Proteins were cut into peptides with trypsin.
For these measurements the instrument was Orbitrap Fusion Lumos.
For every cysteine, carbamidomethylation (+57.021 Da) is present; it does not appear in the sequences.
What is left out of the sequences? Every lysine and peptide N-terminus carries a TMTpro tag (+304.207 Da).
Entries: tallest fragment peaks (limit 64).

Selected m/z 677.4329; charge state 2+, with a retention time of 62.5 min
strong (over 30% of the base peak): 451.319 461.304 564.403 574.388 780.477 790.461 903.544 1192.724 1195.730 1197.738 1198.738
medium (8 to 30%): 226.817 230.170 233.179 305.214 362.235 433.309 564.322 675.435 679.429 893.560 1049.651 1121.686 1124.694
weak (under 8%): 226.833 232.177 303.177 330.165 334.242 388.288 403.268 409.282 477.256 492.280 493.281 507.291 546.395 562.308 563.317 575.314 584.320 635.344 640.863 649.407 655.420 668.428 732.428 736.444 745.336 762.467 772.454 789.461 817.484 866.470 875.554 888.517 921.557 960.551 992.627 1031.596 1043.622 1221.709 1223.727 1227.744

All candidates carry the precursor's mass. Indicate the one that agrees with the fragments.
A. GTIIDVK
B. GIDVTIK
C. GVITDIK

C, peptide GVITDIK. b and y ions matched: 4 for A, 6 for B and 12 for C.

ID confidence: very strong, 99%
Ions assigned:
305.214: tag ion
330.165: ITD internal
334.242: a1
362.235: b1
433.309: a2
451.319: y1
461.304: b2
546.395: a3
564.403: y2
574.388: b3
668.428: parent-H2O++
675.435: b4
679.429: y3
762.467: y4-H2O
772.454: b5-H2O
780.477: y4
790.461: b5
875.554: y5-H2O
893.560: y5
903.544: b6
992.627: y6